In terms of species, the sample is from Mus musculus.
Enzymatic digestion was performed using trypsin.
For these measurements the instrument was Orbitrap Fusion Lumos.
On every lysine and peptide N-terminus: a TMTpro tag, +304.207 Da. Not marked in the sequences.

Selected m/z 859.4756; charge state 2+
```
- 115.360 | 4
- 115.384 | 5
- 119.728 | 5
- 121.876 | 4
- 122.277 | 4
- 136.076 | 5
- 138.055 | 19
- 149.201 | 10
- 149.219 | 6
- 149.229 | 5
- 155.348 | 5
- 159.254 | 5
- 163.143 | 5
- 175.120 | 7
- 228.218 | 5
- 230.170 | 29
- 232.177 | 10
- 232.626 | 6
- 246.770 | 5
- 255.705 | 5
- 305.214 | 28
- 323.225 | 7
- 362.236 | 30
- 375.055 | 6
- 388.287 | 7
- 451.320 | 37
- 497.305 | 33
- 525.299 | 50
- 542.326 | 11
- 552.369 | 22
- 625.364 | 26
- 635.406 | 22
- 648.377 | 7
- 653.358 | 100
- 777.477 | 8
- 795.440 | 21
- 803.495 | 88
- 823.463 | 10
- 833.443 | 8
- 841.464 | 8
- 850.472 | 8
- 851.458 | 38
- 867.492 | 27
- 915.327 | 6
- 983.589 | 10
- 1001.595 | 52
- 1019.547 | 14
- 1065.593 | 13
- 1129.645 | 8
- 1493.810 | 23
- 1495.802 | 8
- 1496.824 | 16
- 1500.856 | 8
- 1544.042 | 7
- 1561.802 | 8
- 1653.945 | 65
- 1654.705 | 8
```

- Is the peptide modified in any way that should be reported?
  Reportable modification: yes; oxidation on M8.

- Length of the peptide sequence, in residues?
  A total of 10 residues.

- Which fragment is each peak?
  y1 at 451.320 | y2 at 552.369 | y5 at 867.492 | y7 at 1065.593 | b1 at 362.236 | b2 at 525.299 | b3 at 653.358 | b5 at 851.458 | b7 at 1019.547 | y3-CH4SO at 635.406 | y5-CH4SO at 803.495 | y7-CH4SO at 1001.595 | y8-CH4SO at 1129.645 | b5-H2O at 833.443 | a2 at 497.305 | a3 at 625.364 | a5 at 823.463 | parent-H2O(2+) at 850.472 | Imm-Y at 136.076 | cleaved tag at 305.214

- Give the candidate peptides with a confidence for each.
  GYQPTPAM[+15.9949]TK - high, 99%

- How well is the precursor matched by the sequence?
  Expected m/z 859.4756; deviation 0.0 ppm.